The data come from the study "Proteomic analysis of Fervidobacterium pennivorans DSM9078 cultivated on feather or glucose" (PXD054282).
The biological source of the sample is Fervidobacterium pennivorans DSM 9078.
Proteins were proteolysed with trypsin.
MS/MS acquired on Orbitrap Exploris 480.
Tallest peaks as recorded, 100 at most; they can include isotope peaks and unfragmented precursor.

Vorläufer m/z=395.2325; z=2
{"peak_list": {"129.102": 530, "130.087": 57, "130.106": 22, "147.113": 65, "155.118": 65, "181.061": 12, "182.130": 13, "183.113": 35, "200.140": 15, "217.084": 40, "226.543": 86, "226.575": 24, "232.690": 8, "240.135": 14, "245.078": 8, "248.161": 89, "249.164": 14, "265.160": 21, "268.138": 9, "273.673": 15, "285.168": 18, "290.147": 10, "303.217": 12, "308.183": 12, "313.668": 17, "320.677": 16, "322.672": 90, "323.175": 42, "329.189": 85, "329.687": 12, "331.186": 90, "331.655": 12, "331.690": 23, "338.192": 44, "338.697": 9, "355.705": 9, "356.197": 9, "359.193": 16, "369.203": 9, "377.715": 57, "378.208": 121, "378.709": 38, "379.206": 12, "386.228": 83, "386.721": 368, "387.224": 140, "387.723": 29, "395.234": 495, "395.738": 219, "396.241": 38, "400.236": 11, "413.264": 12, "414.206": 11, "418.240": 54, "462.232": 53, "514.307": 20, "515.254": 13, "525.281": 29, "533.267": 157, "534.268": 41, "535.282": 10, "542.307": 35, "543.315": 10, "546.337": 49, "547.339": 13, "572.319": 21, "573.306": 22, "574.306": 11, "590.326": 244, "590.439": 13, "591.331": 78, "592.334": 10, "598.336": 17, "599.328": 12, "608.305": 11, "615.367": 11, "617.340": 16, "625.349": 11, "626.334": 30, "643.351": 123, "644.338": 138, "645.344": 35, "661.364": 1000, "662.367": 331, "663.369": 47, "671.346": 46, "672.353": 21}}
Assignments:
* 147.11 = y1
* 248.16 = y2
* 590.33 = y5
* 661.36 = y6
* 331.19 = y6^2
* 200.14 = b2
* 413.26 = b4
* 542.31 = b5
* 643.35 = b6
* 129.10 = y1-H2O
* 130.09 = y1-NH3
* 359.19 = y3-H2O
* 572.32 = y5-H2O
* 573.31 = y5-NH3
* 644.34 = y6-NH3
* 322.67 = y6-NH3^2
* 182.13 = b2-H2O
* 183.11 = b2-NH3
* 240.14 = b3-NH3
* 525.28 = b5-NH3
* 625.35 = b6-H2O
* 626.33 = b6-NH3
* 313.67 = b6-NH3^2
* 386.23 = parent-H2O^2
* 386.72 = parent-NH3^2
* 395.23 = parent^2
* 285.17 = internal AGR
* 130.11 = y1-H2O 13C
* 249.16 = y2 13C
* 323.18 = y6-NH3^2 13C
* 331.69 = y6^2 13C
* 387.22 = parent-NH3^2 13C
* 387.72 = parent-NH3^2 13C2
* 395.74 = parent^2 13C
* 396.24 = parent^2 13C2
* 543.32 = b5 13C
* 574.31 = y5-NH3 13C
* 591.33 = y5 13C
* 592.33 = y5 13C2
* 645.34 = y6-NH3 13C
* 662.37 = y6 13C
* 663.37 = y6 13C2
Sequences that fit:
  KAGRETK: 99%
Chemical formula: C32H60N12O11 | Monoisotopic mass: 788.4505 Da | Explained intensity: 78% | Cleavages seen: 5 of 6 | Organism: Fervidobacterium pennivorans | Measured neutral mass: 788.450 Da